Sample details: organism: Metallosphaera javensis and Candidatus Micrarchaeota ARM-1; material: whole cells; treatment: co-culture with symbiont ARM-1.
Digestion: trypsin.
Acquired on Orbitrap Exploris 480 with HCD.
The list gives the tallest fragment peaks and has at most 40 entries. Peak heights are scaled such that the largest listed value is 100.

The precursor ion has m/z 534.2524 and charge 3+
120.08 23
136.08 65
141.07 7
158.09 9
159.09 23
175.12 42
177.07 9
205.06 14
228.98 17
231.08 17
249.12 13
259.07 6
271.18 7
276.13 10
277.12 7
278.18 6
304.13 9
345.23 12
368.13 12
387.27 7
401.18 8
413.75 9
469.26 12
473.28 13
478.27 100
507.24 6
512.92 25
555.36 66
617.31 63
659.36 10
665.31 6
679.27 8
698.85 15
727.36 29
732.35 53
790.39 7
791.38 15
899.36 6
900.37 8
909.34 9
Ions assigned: 175.12 -> y1, 387.27 -> y3, 555.36 -> y5, 278.18 -> y5^2, 413.75 -> y7^2, 478.27 -> y8^2, 617.31 -> y10^2, 698.85 -> y11^2, 727.36 -> y12^2, 205.06 -> b2, 368.13 -> b3, 158.09 -> y1-NH3, 271.18 -> y2-NH3, 469.26 -> y8-H2O^2, 141.07 -> b2-CH4SO, 304.13 -> b3-CH4SO, 177.07 -> a2, 512.92 -> parent-CH4SO^3, 401.18 -> int DER, 136.08 -> imm Y
ID: M(ox)GYYDERDPAVLR (high)
Mods: oxidation on M1; Molecular formula: C69H105N19O23S; Error: +0.1 ppm; Intensity explained: 66%; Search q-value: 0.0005; Neutral mass: 1599.735 Da; Order taken from the database: Y4-D5, R7-D8, P9-A10, V11-L12